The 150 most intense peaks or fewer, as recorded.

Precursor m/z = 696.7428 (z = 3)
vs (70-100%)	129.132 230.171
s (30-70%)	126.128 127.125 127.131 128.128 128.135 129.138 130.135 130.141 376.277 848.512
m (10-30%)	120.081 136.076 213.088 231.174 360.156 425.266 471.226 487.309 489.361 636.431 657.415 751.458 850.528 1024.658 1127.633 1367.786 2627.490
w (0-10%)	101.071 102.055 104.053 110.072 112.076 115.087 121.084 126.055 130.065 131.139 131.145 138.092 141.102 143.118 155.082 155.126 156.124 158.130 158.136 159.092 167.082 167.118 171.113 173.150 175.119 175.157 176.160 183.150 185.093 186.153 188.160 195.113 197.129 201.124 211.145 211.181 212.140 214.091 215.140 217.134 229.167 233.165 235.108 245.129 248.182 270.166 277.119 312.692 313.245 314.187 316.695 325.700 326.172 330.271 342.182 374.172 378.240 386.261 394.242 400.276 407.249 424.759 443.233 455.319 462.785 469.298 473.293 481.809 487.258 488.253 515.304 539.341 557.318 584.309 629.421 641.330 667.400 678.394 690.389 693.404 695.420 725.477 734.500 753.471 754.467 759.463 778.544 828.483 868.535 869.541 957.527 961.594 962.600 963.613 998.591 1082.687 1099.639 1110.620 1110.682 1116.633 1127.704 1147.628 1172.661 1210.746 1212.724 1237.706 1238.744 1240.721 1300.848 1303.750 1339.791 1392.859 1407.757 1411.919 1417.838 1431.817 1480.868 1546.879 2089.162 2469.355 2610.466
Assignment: GIEK(tmt)PPFELPDFIK(tmt) (very high, 99%)
Elemental formula: C95[13C]8H160N18[15N]2O25 | Theoretical neutral mass: 2087.2073 Da | Mass error: -0.3 ppm | Explained intensity: 70% | Cleavages seen: 10 of 13 | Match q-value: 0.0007 | Source protein: Splicing factor 3B subunit 2 (SF3B2, Q13435) | Precursor neutral mass: 2087.207 Da
Labelled peaks: 230.171 is cleaved tag | 129.132 is tag reporter | 130.135 is tag reporter | 127.131 is tag reporter | 128.128 is tag reporter | 129.138 is tag reporter | 130.141 is tag reporter | 127.125 is tag reporter | 376.277 is y1 | 126.128 is tag reporter | 128.135 is tag reporter | 848.512 is y5 | 636.431 is y3 | 120.081 is imm F | 657.415 is b4 | 471.226 is int. PPFE | 489.361 is y2 | 1127.633 is b8 | 751.458 is y4 | 231.174 is cleaved tag+i | 360.156 is int. PDF | 143.118 is a2 | 1240.721 is b9 | 629.421 is a4 | 374.172 is int. PFE | 131.139 is tag reporter | 584.309 is int. PPFEL | 131.145 is tag reporter | 342.182 is int. PPF | 998.591 is b7 | 171.113 is b2 | 1099.639 is a8 | 102.055 is imm E | 326.172 is int. LPD | 424.759 is y5²⁺ | 1237.706 is y8 | 1212.724 is a9 | 121.084 is imm F+i | 1431.817 is y10 | 487.258 is int. PFEL | 961.594 is y6

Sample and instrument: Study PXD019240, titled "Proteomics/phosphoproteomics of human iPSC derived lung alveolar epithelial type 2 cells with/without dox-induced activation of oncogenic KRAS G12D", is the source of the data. Source organism: Homo sapiens. Conditions of this sample: strain: iPSC line with NKX2-1 GFP and SFTPC tdTomato reporters; material: iPSC-derived alveolar epithelial type 2 cells; genotype: doxycycline-inducible KRAS G12D in AAVS1; extract: whole proteome; tmt mix: doxycycline vs vehicle. The sample was digested using trypsin. The instrument was Q Exactive HF-X. Fragments with a clear isotope pattern were recalculated as singly charged ions.